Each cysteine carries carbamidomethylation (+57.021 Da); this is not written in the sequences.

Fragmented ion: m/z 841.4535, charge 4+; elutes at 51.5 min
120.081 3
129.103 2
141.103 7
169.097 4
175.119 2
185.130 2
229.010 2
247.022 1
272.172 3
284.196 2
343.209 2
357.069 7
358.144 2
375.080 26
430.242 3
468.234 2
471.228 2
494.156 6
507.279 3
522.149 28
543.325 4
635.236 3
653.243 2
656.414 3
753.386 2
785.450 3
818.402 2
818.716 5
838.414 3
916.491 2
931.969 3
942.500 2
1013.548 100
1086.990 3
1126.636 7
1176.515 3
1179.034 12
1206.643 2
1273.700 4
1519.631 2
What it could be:
1) VAKYQALGAELNVLPFCSQFIPMEIISAPR - 90%
Modifications: only the fixed ones
Elemental formula: C154H244N38O42S2
Monoisotopic mass: 3361.7567 Da
Precursor mass error: +8.4 ppm
Bonds covered: 11 of 29
Protein's organism: Homo sapiens
Precursor neutral mass: 3361.785 Da
Residues the ladder does not order: V1-Q19
Assignments: 1013.548 = y9; 1126.636 = y10; 141.103 = b3-H2O++; 169.097 = internal AP; 1273.700 = y11; 543.325 = y5; 507.279 = y9++; 430.242 = y4; 656.414 = y6; 272.172 = y2; 120.081 = imm(F); 785.450 = y7; 343.209 = y3; 916.491 = y8; 358.144 = internal PME; 175.119 = y1; 471.228 = internal IPME; 185.130 = internal AL

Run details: The sample was obtained from Homo sapiens. Note that fragmentation was by HCD.